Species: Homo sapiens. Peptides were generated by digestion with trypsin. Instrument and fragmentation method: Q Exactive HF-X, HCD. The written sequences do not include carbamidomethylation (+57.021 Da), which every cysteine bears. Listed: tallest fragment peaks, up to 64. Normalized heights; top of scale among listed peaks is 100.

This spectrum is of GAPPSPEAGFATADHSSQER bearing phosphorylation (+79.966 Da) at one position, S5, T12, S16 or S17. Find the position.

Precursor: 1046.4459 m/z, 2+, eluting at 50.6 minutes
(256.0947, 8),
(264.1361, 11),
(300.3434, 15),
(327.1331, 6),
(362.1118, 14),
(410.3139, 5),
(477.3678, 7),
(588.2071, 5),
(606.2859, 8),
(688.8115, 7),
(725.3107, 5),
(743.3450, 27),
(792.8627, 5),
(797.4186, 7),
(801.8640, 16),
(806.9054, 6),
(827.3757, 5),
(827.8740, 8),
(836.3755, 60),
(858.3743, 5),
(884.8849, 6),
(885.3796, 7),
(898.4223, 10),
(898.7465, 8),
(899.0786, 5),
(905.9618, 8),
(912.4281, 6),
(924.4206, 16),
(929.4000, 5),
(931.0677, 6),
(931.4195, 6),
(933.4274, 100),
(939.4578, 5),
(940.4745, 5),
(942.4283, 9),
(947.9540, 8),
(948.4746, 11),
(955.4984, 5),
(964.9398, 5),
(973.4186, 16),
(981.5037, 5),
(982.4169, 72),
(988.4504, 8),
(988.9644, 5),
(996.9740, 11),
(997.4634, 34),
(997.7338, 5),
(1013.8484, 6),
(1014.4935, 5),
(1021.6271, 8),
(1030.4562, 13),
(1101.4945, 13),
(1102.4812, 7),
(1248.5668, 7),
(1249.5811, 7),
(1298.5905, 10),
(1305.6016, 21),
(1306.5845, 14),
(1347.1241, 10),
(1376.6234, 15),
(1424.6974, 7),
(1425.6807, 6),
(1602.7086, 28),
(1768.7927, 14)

The modification is assigned to S5: GAPPS(ph)PEAGFATADHSSQER. When tested against y15++ at 801.8640, y13 at 1376.6234 and y15 at 1602.7086, the placement at S5 holds and the placement at T12 does not. The ion evidence from y6 at 743.3450, y15++ at 801.8640 and y15 at 1602.7086 matches a modified S5 and not a modification on S16. Placement on S5 fits y6 at 743.3450, y15++ at 801.8640 and y15 at 1602.7086; placement on S17 does not.

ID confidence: 0.99
Peak labels: 362.1118 -> int(PPS(ph)), 588.2071 -> int(PPS(ph)PE), 606.2859 -> y5, 688.8115 -> y13++, 743.3450 -> y6, 792.8627 -> y15-H2O++, 801.8640 -> y15++, 836.3755 -> y16-H3PO4++, 858.3743 -> y7, 929.4000 -> y8, 933.4274 -> y18-H3PO4++, 973.4186 -> y18-H2O++, 982.4169 -> y18++, 997.4634 -> parent-H3PO4++, 1030.4562 -> y9, 1101.4945 -> y10, 1248.5668 -> y11, 1249.5811 -> y11 iso1, 1376.6234 -> y13, 1602.7086 -> y15, 1768.7927 -> y17-H3PO4